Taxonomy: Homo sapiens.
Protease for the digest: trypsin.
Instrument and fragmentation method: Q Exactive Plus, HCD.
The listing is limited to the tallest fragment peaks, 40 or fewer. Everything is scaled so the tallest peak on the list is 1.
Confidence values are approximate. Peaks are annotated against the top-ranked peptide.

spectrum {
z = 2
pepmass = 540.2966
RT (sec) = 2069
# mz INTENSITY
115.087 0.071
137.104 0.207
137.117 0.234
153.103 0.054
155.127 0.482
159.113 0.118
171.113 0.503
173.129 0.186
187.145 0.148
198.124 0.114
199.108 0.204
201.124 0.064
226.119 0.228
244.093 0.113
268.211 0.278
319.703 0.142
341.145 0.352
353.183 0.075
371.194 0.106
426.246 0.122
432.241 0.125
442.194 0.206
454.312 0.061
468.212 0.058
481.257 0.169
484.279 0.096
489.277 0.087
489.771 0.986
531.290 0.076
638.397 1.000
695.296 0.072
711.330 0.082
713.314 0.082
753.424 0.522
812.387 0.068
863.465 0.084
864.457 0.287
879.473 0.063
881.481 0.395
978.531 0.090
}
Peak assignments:
y1	155.127
y2	268.211
y4	454.312
y6	638.397
y6^2+	319.703
y7	753.424
y8	881.481
y9	978.531
y9^2+	489.771
b2	199.108
b4	442.194
b7	713.314
b8	812.387
y1-H2O	137.117
y8-H2O	863.465
y8-NH3	864.457
y8-H2O^2+	432.241
y9-NH3^2+	481.257
b7-H2O	695.296
a2	171.113
prec-H2O^2+	531.290
int. PQ-CO	198.124
int. PQ	226.119
int. QD	244.093
int. PQD	341.145
int. PSSV	371.194
int. PSSVL	484.279
Suggested sequence: TPQDPSSVLK(+8) (prob. 99%)
Modifications: a heavy SILAC label on K10
Formula: C40[13C]6H78N10[15N]2O17
Error: +3.4 ppm
Bonds covered: 8 of 9
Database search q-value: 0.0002
Source protein: Guanine nucleotide-binding protein-like 1 (GNL1, P36915)
Protein positions: 263-272
Protein's organism: Homo sapiens
Neutral mass: 1078.579 Da
Stretches of unproven order: P5-S6